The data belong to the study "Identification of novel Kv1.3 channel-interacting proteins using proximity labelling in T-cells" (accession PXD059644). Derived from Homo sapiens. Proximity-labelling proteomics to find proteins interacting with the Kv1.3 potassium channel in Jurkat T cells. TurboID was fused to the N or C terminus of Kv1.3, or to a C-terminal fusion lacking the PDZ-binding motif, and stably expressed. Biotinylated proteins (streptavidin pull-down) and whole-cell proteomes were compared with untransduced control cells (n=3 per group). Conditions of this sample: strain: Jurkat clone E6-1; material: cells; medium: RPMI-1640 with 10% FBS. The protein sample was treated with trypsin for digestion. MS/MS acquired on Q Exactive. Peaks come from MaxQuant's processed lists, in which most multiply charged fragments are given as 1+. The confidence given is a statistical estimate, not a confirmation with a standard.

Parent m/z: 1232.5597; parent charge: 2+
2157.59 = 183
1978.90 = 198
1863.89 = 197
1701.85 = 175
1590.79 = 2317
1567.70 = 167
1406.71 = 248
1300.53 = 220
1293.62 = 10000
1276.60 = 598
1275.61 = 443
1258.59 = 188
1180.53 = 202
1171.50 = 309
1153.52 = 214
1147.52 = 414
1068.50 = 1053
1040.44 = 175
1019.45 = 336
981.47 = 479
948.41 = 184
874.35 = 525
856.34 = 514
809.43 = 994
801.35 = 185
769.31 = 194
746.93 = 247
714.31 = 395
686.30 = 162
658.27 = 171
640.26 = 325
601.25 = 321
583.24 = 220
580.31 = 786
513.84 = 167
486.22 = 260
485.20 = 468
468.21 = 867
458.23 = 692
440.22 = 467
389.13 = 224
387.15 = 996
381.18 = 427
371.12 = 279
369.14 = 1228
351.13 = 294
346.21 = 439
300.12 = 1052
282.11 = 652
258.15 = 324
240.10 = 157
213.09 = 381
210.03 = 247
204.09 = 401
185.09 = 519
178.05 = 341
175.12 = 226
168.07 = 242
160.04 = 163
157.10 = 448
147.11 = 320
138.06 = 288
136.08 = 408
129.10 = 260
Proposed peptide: SPDSVN(+0.98)GSEPSIPQSGDTQSFAQK
Reliability: almost certain
Modified residues: deamidation on N6 | Molecular formula: C102H158N28O43 | Precursor error: +0.4 ppm | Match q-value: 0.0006 | Protein match: Isoform 5 of Golgin subfamily A member 4 (GOLGA4, Q13439-5) | Taxon: Homo sapiens | Order taken from the database: S1-P2, S8-E9, P10-S11, P13-Q14, G16-D17, T18-Q19, S20-F21, A22-Q23
Identified fragments:
* 147.11 = y1
* 346.21 = y3
* 580.31 = y5
* 809.43 = y7
* 981.47 = y9
* 1068.50 = y10
* 1293.62 = y12
* 1406.71 = y13
* 1590.79 = y15
* 1863.89 = y18
* 1978.90 = y19
* 185.09 = b2
* 300.12 = b3
* 387.15 = b4
* 486.22 = b5
* 601.25 = b6
* 658.27 = b7
* 874.35 = b9
* 1171.50 = b12
* 129.10 = y1-H2O
* 258.15 = y2-NH3
* 1275.61 = y12-H2O
* 1276.60 = y12-NH3
* 1701.85 = y16-H2O
* 1180.53 = y23-NH3 2+
* 282.11 = b3-H2O
* 369.14 = b4-H2O
* 468.21 = b5-H2O
* 583.24 = b6-H2O
* 640.26 = b7-H2O
* 856.34 = b9-H2O
* 1040.44 = b11-H2O
* 1153.52 = b12-H2O
* 157.10 = a2
* 458.23 = a5
* 213.09 = internal PD
* 389.13 = internal N(+0.98)GSE
* 485.20 = internal PQSGD